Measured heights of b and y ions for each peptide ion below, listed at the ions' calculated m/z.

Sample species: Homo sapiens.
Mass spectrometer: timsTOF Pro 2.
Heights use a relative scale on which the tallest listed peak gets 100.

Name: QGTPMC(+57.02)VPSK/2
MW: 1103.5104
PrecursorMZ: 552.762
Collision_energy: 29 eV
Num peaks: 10
234.145 28 y2
287.135 12 b3
331.198 14 y3
430.266 29 y4
590.297 19 y5
721.337 25 y6
818.390 100 y7
919.438 28 y8
958.412 16 b9
976.459 26 y9

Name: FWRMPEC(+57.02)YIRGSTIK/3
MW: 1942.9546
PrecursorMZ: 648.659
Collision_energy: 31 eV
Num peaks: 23
359.678 42 b5++
361.245 36 y3
424.200 39 b6++
490.256 39 b3
504.215 71 b7++
549.292 77 y9++
585.747 90 b8++
621.297 45 b4
642.289 36 b9++
661.399 31 y6
662.340 39 y11++
720.339 37 b10++
727.860 50 y12++
774.483 48 y7
805.911 33 y13++
842.890 84 b13++
847.392 48 b6
898.950 69 y14++
899.432 100 b14++
937.547 39 y8
1007.423 35 b7
1170.486 26 b8
1454.713 46 y12

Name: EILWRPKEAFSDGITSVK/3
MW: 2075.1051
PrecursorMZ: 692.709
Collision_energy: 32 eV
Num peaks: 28
246.181 82 y2
356.218 42 b3
434.261 65 y4
477.251 67 y9++
526.798 100 b8++
542.297 27 b4
547.345 34 y5
562.317 17 b9++
604.366 5 y6
635.851 56 b10++
679.367 48 b11++
689.864 71 y13++
698.398 37 b5
719.393 49 y7
736.880 70 b12++
765.391 96 b13++
767.915 56 y14++
795.451 54 b6
806.425 41 y8
821.933 50 b14++
860.954 58 y15++
915.973 70 b16++
917.497 70 y16++
923.546 54 b7
953.494 85 y9
1024.531 5 y10
1123.626 11 b9
1153.573 69 y11

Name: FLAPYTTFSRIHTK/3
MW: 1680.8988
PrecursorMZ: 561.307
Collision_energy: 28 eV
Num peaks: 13
261.160 36 b2
332.197 30 b3
495.280 47 y8++
545.804 26 y9++
627.336 27 y10++
675.862 100 y11++
711.380 43 y12++
741.437 5 y6
767.922 38 y13++
989.553 21 y8
1090.600 27 y9
1253.664 21 y10
1350.716 12 y11